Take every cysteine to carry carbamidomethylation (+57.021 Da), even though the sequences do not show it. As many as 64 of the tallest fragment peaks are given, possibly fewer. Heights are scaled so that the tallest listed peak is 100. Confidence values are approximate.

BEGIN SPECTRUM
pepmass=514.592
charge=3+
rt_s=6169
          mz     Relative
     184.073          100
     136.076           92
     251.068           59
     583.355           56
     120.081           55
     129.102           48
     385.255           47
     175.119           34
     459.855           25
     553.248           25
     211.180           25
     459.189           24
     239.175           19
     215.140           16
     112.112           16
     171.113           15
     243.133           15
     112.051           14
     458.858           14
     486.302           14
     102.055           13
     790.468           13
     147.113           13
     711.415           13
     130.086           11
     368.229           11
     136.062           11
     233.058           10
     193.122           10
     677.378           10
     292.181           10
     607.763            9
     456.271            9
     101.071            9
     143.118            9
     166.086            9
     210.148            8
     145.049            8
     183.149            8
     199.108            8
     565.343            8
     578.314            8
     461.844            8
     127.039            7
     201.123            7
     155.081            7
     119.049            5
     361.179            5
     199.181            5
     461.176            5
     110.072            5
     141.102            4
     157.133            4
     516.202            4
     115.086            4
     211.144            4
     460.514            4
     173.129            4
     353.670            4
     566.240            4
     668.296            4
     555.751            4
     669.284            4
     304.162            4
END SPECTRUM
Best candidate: IEFDYYGAPTPLR
Confidence: confident
Modified residues: none | Calculated mass: 1540.7562 Da | Intensity explained: 37% | Cleavages seen: 7 of 12 | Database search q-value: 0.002 | Measured neutral mass: 1540.754 Da | Order not shown by the fragments: I1-E2, F3-Y5, G7-A8, P11-L12
What each peak is:
m/z 175.119: y(1)
m/z 385.255: y(3)
m/z 486.302: y(4)
m/z 583.355: y(5)
m/z 292.181: y(5)^2+
m/z 711.415: y(7)
m/z 243.133: b(2)
m/z 668.296: b(5)
m/z 368.229: y(3)-NH3
m/z 565.343: y(5)-H2O
m/z 215.140: a(2)
m/z 102.055: imm E
m/z 120.081: imm F
m/z 136.076: imm Y

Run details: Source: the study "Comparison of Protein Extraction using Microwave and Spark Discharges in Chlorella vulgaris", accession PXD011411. The sample was prepared from Chlorella vulgaris. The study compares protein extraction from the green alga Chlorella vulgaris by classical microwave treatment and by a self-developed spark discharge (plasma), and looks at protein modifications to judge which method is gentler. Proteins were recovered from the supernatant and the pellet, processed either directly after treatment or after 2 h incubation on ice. Recorded for this sample: material: whole cells; treatment: spark discharge; extract: pellet; time: directly processed. Proteins were cut into peptides with trypsin. Instrument = Q Exactive; fragmentation = HCD.